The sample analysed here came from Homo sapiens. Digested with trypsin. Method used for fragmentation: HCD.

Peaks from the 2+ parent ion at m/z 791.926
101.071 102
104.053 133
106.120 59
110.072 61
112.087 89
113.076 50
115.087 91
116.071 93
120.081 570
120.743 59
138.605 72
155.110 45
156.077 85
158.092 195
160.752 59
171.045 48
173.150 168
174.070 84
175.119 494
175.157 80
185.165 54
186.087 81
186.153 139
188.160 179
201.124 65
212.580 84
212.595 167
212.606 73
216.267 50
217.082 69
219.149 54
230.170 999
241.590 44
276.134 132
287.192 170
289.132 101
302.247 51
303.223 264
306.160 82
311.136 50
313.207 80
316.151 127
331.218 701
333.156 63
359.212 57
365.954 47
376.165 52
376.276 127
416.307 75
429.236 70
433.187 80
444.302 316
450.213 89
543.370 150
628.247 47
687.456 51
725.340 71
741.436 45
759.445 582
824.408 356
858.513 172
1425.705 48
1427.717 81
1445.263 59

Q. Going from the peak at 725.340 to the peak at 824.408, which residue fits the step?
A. The gap amounts to 99.068; the matching residue is valine (V) at residue mass 99.068.

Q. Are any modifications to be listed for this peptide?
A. Yes. Present: a TMT 6/10/11-plex tag on the N-terminus.

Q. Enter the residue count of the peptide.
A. 12 residues.

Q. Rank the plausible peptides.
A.
1. (tmt)-TIVTDVFQGSMR (very strong, 99%)

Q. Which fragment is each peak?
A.
- 101.071: imm. Q
- 104.053: imm. M
- 112.087: imm. R-NH3
- 120.081: imm. F
- 158.092: y1-NH3
- 175.119: y1
- 186.087: int. QG
- 201.124: int. VT
- 217.082: int. TD
- 230.170: intact tag
- 276.134: int. FQ
- 289.132: y2-NH3
- 303.223: a1
- 306.160: y2
- 316.151: int. VTD
- 331.218: b1
- 333.156: int. FQG
- 376.165: y3-NH3
- 416.307: a2
- 429.236: int. IVTD
- 433.187: y4-NH3
- 444.302: b2
- 450.213: y4
- 543.370: b3
- 725.340: y6
- 741.436: b5-H2O
- 759.445: b5
- 824.408: y7
- 858.513: b6

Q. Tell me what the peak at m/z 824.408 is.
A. At m/z 824.408 the ion is y7, which denotes the last 7 residues (VFQGSMR), charge 1+.

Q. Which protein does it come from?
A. Ubiquitin carboxyl-terminal hydrolase 39 (USP39, Q53GS9), residues 343 to 354.

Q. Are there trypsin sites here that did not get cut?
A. It has none.

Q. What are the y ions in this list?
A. y1, y2, y4, y6 and y7.